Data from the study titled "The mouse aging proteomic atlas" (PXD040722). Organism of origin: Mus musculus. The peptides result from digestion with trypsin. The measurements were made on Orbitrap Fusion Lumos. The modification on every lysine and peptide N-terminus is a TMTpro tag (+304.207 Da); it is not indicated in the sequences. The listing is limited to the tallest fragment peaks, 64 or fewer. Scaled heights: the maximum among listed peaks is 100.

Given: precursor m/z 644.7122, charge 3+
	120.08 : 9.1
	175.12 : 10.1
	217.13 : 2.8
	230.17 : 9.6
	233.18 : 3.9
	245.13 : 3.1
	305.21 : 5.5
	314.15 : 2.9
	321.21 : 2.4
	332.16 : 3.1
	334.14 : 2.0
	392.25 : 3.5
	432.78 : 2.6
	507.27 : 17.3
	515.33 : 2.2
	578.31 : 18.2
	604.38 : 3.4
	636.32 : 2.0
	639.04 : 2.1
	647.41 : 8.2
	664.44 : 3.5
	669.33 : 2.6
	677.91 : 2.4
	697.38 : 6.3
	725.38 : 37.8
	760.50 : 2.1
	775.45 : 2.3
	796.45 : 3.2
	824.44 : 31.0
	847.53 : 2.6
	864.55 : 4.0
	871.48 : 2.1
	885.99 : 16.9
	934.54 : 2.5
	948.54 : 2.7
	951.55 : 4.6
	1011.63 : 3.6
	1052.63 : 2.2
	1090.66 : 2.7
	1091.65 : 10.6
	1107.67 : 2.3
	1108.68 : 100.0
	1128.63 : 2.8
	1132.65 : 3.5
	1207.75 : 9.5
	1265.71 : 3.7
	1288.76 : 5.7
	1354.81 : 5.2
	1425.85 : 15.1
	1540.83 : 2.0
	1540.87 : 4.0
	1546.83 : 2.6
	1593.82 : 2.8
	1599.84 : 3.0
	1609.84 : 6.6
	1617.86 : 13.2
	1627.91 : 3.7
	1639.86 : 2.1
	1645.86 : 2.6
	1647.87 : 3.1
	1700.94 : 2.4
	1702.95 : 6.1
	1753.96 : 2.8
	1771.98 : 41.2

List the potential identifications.
SDAFVPFSIGKR, probability 99%

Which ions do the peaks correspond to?
mz,ion
120.08,immonium F
175.12,y1
217.13,internal PF-CO
245.13,internal PF
305.21,intact tag
314.15,internal PFS-H2O
332.16,internal PFS
334.14,internal DAF
392.25,b1
432.78,y5 2+
507.27,b2
578.31,b3
604.38,y8 2+
647.41,y3-NH3
664.44,y3
677.91,y9 2+
697.38,a4
725.38,b4
760.50,y4-NH3
796.45,a5
824.44,b5
847.53,y5-NH3
864.55,y5
1011.63,y6
1090.66,y7-H2O
1091.65,y7-NH3
1108.68,y7
1207.75,y8
1354.81,y9
1425.85,y10
1540.87,y11

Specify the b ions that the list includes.
b1, b2, b3, b4 and b5.